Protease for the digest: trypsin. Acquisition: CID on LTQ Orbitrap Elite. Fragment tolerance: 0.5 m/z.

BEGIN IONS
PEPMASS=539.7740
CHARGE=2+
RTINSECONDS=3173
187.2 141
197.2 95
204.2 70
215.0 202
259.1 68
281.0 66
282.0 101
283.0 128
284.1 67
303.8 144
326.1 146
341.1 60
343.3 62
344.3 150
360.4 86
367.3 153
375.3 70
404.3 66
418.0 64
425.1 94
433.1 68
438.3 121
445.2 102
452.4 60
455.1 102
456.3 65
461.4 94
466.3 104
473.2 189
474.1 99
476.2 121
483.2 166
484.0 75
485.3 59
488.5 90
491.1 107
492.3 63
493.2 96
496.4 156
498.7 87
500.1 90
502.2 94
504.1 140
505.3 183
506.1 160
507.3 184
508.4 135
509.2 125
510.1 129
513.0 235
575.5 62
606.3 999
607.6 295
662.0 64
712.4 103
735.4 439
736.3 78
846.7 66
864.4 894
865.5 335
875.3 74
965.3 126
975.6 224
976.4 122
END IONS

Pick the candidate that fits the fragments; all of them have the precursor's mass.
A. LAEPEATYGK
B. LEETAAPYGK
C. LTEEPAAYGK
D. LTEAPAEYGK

LTEEPAAYGK, option C.

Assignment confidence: very high, 99%
Ion assignments: 187.2 is a_2 or y_2-NH3, 197.2 is b_2-H2O, 204.2 is y_2, 215.0 is b_2, 303.8 is y_6^2, 326.1 is b_3-H2O, 344.3 is b_3, 367.3 is y_3, 438.3 is y_4, 445.2 is a_4, 455.1 is b_4-H2O, 473.2 is b_4, 483.2 is y_9^2, 606.3 is y_6, 712.4 is b_7, 735.4 is y_7, 736.3 is y_7 iso1, 864.4 is y_8, 865.5 is y_8 iso1, 875.3 is b_8, 965.3 is y_9